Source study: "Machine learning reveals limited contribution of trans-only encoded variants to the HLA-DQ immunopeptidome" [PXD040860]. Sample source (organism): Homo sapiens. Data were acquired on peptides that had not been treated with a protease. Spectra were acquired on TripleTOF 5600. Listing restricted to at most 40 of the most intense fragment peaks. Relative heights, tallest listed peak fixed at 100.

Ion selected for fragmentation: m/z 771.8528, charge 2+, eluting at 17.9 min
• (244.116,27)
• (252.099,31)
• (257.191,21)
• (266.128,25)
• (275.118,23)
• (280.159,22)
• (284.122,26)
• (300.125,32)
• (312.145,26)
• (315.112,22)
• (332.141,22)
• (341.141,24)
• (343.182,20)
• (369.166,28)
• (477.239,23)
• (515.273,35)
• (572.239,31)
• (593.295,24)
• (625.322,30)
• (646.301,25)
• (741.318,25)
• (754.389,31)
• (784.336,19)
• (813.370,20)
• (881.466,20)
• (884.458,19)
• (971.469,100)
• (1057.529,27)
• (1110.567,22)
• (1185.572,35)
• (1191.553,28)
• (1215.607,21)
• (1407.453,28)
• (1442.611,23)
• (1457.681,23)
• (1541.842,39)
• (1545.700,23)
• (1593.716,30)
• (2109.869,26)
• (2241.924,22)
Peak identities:
  884.458 y8
  971.469 y9 +S
  1185.572 y11 +DV
  593.295 y11^2
  572.239 b6
  477.239 y9-H2O^2
Matches:
1) DGANDVSMIQEAHVG	60%
2) something unlisted	40%